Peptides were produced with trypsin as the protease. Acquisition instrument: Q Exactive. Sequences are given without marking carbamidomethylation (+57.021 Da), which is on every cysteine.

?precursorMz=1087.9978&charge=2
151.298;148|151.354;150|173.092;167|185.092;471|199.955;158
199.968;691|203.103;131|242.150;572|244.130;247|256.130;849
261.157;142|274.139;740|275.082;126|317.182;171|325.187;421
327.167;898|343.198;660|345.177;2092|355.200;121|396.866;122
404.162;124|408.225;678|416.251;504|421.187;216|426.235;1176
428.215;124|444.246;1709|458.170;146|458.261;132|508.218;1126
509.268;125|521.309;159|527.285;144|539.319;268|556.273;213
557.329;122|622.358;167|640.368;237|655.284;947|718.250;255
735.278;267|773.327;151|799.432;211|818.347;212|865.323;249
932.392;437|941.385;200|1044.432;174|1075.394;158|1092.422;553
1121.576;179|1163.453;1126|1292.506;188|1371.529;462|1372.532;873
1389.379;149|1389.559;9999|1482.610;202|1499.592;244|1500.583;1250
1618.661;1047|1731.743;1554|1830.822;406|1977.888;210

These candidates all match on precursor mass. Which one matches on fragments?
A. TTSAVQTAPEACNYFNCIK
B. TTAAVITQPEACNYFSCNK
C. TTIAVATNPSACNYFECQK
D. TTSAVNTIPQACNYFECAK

Answer: B, TTAAVITQPEACNYFSCNK.

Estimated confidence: 0.99
Peak labels:
173.092 int. TA
185.092 b2-H2O
203.103 b2
242.150 int. AAV
244.130 y2-NH3
256.130 b3-H2O
261.157 y2
274.139 b3
275.082 int. CN
317.182 a4
325.187 int. ITQ-H2O
327.167 b4-H2O
343.198 int. ITQ
345.177 b4
404.162 y3-NH3
416.251 a5
421.187 y3
426.235 b5-H2O
444.246 b5
458.170 int. PEAC
508.218 y4
539.319 b6-H2O
557.329 b6
640.368 b7-H2O
655.284 y5
735.278 int. PEACNY
818.347 y6
932.392 y7
1075.394 y8-NH3
1092.422 y8
1163.453 y9
1292.506 y10
1371.529 y11-H2O
1372.532 y11-NH3
1389.559 y11
1499.592 y12-H2O
1500.583 y12-NH3
1618.661 y13
1731.743 y14
1830.822 y15